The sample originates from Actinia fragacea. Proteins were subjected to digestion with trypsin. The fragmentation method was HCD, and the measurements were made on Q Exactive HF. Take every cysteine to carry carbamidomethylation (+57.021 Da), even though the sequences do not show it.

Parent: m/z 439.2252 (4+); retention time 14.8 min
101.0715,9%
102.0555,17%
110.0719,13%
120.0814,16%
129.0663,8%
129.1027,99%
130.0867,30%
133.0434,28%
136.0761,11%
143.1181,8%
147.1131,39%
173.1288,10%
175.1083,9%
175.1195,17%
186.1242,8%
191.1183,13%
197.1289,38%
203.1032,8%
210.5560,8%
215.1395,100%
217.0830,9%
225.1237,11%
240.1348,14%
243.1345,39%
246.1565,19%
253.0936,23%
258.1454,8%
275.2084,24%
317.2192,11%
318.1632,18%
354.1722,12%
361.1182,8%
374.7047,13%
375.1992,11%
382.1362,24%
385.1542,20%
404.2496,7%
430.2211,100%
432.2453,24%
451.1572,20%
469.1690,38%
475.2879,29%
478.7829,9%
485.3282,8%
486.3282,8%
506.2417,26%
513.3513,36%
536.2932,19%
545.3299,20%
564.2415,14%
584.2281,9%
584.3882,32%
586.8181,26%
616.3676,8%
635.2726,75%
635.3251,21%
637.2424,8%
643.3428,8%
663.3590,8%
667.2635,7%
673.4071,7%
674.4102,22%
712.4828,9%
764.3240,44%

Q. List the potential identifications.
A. DHESITDDEKAPLRK (0.99)

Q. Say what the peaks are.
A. 147.1131 is y1, 513.3513 is y4, 584.3882 is y5, 712.4828 is y6, 478.7829 is y8(2+), 536.2932 is y9(2+), 586.8181 is y10(2+), 253.0936 is b2, 382.1362 is b3, 469.1690 is b4, 129.1027 is y1-H2O, 130.0867 is y1-NH3, 451.1572 is b4-H2O, 564.2415 is b5-H2O, 102.0555 is immonium E, 110.0719 is immonium H

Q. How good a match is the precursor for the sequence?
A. Since the calculated m/z is 439.2233, the error works out to +4.2 ppm.

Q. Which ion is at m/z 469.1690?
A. m/z 469.1690 is identified as b4, representing the first 4 residues (DHES), charge 1+.

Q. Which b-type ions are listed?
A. b2, b3 and b4.

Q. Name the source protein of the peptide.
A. Sodium/calcium exchanger NCL1-like isoform X1 (LOC116296137, A0A6P8I4W2, Actinia tenebrosa), residues 338 to 352.